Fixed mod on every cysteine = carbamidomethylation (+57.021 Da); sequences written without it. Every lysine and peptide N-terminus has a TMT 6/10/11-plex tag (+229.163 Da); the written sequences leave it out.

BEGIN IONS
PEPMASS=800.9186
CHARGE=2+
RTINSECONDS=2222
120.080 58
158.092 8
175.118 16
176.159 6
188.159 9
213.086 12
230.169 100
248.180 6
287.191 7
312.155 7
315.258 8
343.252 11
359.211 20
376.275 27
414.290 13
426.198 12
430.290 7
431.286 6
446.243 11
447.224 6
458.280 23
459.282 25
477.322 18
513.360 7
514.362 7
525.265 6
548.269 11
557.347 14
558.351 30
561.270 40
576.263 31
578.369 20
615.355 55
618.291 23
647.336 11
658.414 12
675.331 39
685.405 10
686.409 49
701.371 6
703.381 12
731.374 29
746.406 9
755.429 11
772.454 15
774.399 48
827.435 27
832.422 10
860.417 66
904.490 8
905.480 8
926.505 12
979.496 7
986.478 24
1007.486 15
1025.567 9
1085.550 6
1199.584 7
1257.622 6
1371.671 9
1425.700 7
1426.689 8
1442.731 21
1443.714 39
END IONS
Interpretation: GCEVVPDVNVAGR, firm
Share of listed intensity explained: 37%
Backbone bonds with an ion: 9 of 12
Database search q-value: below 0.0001
Taxon: Homo sapiens
Neutral mass: 1599.823 Da
Residues whose order the peaks leave open: P6-D7, V10-G12
Fragment assignments:
230.169: intact tag
615.355: y6
774.399: b5
675.331: b4
576.263: b3
827.435: y8
986.478: b7
175.118: y1
926.505: y9
426.198: int. PDVN
647.336: a4
548.269: a3
1025.567: y10
746.406: a5
158.092: y1-17
1199.584: b9
312.155: int. VPD
287.191: b1
525.265: int. PDVNV
447.224: b2
1085.550: b8

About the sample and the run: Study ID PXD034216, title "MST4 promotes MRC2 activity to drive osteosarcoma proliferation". Source species: Homo sapiens. The sample: strain: SaOS-2; material: osteosarcoma cells; tmt mix: MST4 overexpression and empty vector control, three replicates each. Proteolysis was carried out with trypsin. MS instrument: Orbitrap Fusion | fragmentation: HCD.